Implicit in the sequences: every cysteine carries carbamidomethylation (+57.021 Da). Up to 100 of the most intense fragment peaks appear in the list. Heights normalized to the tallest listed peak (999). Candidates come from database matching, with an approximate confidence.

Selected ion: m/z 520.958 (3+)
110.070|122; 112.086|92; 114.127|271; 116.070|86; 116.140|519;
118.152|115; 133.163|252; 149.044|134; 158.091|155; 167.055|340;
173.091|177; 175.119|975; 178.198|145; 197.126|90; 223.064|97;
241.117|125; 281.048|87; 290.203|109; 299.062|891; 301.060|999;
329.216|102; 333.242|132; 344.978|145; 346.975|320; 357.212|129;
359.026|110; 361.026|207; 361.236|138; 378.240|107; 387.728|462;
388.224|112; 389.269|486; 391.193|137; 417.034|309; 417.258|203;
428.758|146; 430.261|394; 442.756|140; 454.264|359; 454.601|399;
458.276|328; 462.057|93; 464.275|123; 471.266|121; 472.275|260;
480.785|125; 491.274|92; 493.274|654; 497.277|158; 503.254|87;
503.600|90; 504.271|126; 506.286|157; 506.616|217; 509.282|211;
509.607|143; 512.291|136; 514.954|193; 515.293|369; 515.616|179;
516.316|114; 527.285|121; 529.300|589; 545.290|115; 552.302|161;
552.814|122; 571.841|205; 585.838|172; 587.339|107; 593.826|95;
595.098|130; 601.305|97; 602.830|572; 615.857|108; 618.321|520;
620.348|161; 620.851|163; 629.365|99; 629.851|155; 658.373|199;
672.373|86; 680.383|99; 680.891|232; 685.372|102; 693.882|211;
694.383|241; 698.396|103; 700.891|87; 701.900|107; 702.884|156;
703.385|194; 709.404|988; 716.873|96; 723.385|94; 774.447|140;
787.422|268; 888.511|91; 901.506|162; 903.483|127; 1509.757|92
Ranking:
* AEK[Dimethyl]TSLEK[Dimethyl]NLSER (confidence 90%)
Calculated mass: 1559.8519 Da | Protein: FK506-binding protein 15 (Fkbp15, Q6P9Q6) | Protein positions: 732-744 | Protein's organism: Mus musculus | Observed mass: 1559.852 Da
Peak assignments: Imm-R-17 = 112.09; y1-17 = 158.09; a2 = 173.09; y1 = 175.12; a3 = 329.22; b3 = 357.21; y6^2 = 387.73; y3 = 391.19; y11^3 = 454.26; y11^3 isotope = 454.60; b8^2 = 472.28; y12^3 = 497.28; y4 = 504.27; precursor-18^3 = 514.95; b5-18 = 527.29; b9^2 = 529.30; b5 = 545.29; y9^2 = 552.30; b10^2 = 585.84; y10-18^2 = 593.83; y10^2 = 602.83; y5 = 618.32; b11-18^2 = 620.35; b11-17^2 = 620.85; b11^2 = 629.37; b6 = 658.37; y11-17^2 = 672.37; y11^2 = 680.89; b12-17^2 = 685.37; b12^2 = 693.88; b12^2 isotope = 694.38; y6 = 774.45; b7 = 787.42; y7 = 903.48

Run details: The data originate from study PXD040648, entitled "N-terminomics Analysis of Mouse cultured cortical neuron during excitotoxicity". The sample was sourced from Mus musculus. Digestion: trypsin. Setup: LTQ Orbitrap, HCD.